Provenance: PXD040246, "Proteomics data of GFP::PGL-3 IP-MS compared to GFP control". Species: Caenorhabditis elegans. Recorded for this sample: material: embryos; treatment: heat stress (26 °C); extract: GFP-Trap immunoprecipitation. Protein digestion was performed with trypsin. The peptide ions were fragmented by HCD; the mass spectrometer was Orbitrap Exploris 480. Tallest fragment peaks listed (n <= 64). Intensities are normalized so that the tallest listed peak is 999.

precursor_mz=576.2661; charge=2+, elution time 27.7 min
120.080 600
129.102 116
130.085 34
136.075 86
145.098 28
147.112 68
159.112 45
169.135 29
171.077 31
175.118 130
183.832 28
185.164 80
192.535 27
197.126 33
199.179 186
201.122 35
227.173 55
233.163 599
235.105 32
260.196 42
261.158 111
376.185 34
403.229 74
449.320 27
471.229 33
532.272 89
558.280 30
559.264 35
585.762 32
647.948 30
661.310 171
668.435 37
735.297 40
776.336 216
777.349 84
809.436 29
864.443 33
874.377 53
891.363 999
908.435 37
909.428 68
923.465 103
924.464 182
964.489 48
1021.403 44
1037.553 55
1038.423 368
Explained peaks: 891.363 -> y7, 120.080 -> Imm-F, 233.163 -> a2, 1038.423 -> y8, 776.336 -> y6, 661.310 -> y5, 175.118 -> y1, 261.158 -> b2, 532.272 -> y4, 403.229 -> y3, 1021.403 -> y8-NH3, 376.185 -> b3
Assignment: LFDDEEVER (99%)
PTMs: none
Theoretical neutral mass: 1150.5142 Da
Error: +3.0 ppm
Backbone bonds with an ion: 7 of 8
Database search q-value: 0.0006
Organism: Caenorhabditis elegans
Observed mass: 1150.518 Da
Stretches of unproven order: V7-E8